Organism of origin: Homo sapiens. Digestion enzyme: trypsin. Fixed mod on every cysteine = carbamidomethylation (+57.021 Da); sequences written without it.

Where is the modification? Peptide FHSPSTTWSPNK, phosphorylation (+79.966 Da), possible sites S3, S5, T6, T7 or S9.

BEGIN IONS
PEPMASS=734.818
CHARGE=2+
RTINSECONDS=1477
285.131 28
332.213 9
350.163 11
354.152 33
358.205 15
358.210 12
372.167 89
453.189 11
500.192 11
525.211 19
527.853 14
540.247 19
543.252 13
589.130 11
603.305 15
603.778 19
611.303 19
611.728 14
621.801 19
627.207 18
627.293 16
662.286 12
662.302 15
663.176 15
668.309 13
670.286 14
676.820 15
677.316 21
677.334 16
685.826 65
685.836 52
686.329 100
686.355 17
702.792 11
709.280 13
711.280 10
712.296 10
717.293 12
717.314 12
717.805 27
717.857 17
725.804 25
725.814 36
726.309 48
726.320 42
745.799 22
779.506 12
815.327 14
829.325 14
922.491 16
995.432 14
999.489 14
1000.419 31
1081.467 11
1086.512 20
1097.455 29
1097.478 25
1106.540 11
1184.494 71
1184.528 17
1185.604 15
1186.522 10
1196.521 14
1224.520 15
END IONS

The site of modification is S9; the peptide is FHSPSTTWS(+79.97)PNK. The observation of y4 at 525.211 and y5 at 711.280 is consistent with S9 and inconsistent with T7. y4 at 525.211 and y5 at 711.280: consistent with S9, not with T6. The observation of y4 at 525.211 and y5 at 711.280 is consistent with S9 and inconsistent with S5.

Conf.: 90%
Peak labels: 285.131 -> b2, 354.152 -> b3-H2O, 358.210 -> y3, 372.167 -> b3, 525.211 -> y4, 685.826 -> p-H3PO4^2+, 686.329 -> p-H3PO4^2+ 13C, 711.280 -> y5, 725.814 -> p-H2O^2+, 726.309 -> p-NH3^2+, 726.320 -> p-H2O^2+ 13C, 999.489 -> y9-H3PO4, 1000.419 -> y8, 1086.512 -> y10-H3PO4, 1097.478 -> y9, 1184.494 -> y10, 1224.520 -> b11-H3PO4